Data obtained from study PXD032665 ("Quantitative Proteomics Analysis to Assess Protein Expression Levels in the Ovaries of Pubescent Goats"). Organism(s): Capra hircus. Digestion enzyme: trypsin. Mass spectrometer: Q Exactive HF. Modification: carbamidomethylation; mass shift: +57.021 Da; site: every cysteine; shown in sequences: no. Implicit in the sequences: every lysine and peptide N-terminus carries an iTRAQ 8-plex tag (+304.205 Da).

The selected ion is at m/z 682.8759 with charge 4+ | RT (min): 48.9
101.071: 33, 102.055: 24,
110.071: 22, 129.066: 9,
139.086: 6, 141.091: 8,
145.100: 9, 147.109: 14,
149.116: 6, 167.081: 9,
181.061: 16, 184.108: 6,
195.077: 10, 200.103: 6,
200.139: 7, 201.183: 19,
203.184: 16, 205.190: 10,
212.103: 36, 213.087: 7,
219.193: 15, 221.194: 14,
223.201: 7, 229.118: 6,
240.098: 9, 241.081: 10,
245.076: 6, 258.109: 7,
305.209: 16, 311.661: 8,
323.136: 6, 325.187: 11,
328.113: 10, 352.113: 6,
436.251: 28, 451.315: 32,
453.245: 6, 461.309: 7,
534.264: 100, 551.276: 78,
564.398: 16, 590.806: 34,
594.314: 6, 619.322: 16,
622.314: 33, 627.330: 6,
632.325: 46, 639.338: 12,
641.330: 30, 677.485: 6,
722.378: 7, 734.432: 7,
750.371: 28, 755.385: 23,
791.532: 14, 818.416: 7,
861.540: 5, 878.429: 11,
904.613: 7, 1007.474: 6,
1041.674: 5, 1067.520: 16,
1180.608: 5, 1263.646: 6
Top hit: MDAQQEPNIQLDHLNLLK (confidence 99%)
Precursor error: -3.4 ppm
Share of listed intensity explained: 39%
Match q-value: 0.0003
Protein match: Nucleobindin-1 (NUCB1, A0A452EIH8)
Protein positions: 116-133
Species: Capra hircus
Observed mass: 2727.474 Da
Order not shown by the fragments: P7-D12
Peak labels: 101.071 (imm(Q)); 102.055 (imm(E)); 110.071 (imm(H)); 305.209 (intact tag); 325.187 (int(PNI)); 436.251 (b1); 451.315 (y1); 453.245 (int(PNIQ)); 551.276 (b2); 564.398 (y2); 594.314 (a3); 622.314 (b3); 677.485 (y3); 722.378 (a4); 750.371 (b4); 791.532 (y4); 878.429 (b5); 904.613 (y5); 1007.474 (b6); 1041.674 (y6)